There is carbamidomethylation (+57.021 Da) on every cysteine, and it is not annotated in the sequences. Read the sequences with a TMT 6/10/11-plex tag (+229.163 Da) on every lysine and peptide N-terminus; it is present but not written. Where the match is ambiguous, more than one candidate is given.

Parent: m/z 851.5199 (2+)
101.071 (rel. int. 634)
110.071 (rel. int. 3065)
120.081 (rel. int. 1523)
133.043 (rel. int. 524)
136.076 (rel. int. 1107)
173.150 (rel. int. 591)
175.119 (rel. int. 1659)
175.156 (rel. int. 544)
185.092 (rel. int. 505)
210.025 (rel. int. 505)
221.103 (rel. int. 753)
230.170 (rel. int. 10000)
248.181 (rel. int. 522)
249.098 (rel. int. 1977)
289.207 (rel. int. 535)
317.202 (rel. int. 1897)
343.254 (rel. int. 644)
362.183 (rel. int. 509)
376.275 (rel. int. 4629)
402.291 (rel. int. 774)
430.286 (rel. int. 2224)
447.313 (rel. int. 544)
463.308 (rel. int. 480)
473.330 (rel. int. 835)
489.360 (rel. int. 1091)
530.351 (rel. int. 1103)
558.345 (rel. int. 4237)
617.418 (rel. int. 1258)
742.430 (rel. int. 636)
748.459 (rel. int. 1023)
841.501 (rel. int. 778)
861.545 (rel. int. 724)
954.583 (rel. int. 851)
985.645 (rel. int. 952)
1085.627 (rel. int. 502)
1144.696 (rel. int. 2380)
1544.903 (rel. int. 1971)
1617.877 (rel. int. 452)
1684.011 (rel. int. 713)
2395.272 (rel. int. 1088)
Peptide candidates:
#1 SLQPSVLMQLK [99%]
PTMs: only the fixed ones | Molecular formula: C71[13C]8H138N16[15N]2O20S | Monoisotopic mass: 1701.0265 Da | Matched intensity: 63% | Cleavages seen: 9 of 10 | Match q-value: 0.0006 | Protein: COMM domain-containing protein 5 (COMMD5, Q9GZQ3) | Location: 171-181 | Organism: Homo sapiens | Observed mass: 1701.025 Da | Stretches of unproven order: P4-S5
What each peak is: Q immonium at 101.071, internal PS at 185.092, intact tag at 230.170, a1 at 289.207, b1 at 317.202, y1 at 376.275, a2 at 402.291, b2 at 430.286, y2 at 489.360, a3 at 530.351, b3 at 558.345, y3 at 617.418, b5 at 742.430, y4 at 748.459, b6 at 841.501, y5 at 861.545, b7 at 954.583, b8 at 1085.627, y8 at 1144.696

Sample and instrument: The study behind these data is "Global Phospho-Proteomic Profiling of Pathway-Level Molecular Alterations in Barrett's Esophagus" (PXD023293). Sample species: Homo sapiens. Sample details: material: esophageal biopsy; multiplexed: Barrett's esophagus, paired adjacent normal and non-Barrett's control biopsies. For digestion, trypsin was used. For these measurements the instrument was Q Exactive HF-X. Fragment m/z values are singly charged equivalents where a charge could be assigned, and as recorded otherwise.